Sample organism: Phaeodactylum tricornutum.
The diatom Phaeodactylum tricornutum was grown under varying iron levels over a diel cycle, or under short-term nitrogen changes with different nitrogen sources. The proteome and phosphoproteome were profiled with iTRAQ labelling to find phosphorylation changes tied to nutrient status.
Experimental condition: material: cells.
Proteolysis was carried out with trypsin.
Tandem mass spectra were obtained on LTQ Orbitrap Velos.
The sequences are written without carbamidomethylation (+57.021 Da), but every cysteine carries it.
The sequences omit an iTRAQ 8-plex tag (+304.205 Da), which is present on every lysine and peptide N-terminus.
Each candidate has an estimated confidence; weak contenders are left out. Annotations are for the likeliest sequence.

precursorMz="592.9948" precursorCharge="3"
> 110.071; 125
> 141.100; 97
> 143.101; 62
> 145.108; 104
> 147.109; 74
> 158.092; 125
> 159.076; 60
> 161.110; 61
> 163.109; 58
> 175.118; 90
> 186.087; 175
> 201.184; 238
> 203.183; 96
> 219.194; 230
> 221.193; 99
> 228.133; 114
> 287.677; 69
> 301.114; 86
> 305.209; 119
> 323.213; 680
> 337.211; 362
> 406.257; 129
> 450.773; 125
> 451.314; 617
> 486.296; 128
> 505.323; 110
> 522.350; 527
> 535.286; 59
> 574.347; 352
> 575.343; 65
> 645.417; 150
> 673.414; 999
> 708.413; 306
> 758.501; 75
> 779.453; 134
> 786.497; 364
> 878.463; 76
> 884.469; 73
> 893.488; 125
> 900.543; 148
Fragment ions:
m/z 451.314: y1 +K
m/z 522.350: y2 +A
m/z 708.413: y4 +DA
m/z 779.453: y5 +A
m/z 893.488: y6 +N
m/z 406.257: b1 +T
m/z 505.323: b2 +V
m/z 884.469: b5 +S(ph)VI
m/z 574.347: b3-H3PO4
m/z 673.414: b4-H3PO4
m/z 786.497: b5-H3PO4
m/z 900.543: b6-H3PO4
m/z 158.092: int NA-CO
m/z 186.087: int NA
m/z 228.133: int IN
m/z 301.114: int NAD
m/z 305.209: intact tag
Best candidate: TVS(ph)VINADAAK 99%
PTMs: phosphorylation on S3
Error: -1.0 ppm
Intensity explained: 59%
Protein: L domain-like protein (PHATRDRAFT_44263, B7FTI3)
Organism: Phaeodactylum tricornutum
Measured neutral mass: 1775.963 Da
Order not fixed by the main ion series: S3-I5, D8-A9